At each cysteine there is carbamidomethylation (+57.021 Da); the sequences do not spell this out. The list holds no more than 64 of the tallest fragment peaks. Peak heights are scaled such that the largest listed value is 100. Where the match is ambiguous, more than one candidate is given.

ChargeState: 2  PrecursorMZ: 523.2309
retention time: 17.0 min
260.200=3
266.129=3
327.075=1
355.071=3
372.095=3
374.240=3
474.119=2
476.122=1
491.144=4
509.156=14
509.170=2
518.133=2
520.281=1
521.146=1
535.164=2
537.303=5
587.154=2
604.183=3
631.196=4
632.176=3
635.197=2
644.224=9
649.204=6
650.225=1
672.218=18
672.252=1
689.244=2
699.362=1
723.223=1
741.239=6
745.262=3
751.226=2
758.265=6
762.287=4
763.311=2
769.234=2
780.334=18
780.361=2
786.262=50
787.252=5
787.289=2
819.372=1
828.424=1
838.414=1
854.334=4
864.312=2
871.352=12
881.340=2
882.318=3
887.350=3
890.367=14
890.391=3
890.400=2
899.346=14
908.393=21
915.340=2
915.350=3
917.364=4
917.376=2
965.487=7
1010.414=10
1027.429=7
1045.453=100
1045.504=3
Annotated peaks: y2 = 260.200; b2 = 266.129; y3 = 374.240; b3-H2O = 491.144; b3 = 509.156; y4-NH3 = 520.281; internal Y[Phospho]YN = 521.146; y4 = 537.303; a4 = 644.224; internal QY[Phospho]YN = 649.204; b4 = 672.218; a5 = 758.265; y5-NH3 = 763.311; b5-NH3 = 769.234; y5 = 780.334; b5 = 786.262; a6 = 871.352; b6-H2O = 881.340; b6-NH3 = 882.318; b6 = 899.346; y6 = 908.393; precursor = 1045.453
Putative IDs:
1. HQY[Phospho]YNLK [99%]
Molecular formula: C45H65N12O15P
Theoretical neutral mass: 1044.4430 Da
Share of listed intensity explained: 70%
Bond coverage: 6 of 6
From protein: General transcription factor IIF subunit 2 (GTF2F2, P13984)
Location: 194-200
Neutral mass: 1044.447 Da

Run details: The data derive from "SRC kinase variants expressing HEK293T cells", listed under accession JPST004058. The analysed material came from Homo sapiens. Sample conditions: strain: HEK293T; material: cell lysate; extract: TiO2 phosphopeptide enrichment. The digest was prepared with trypsin.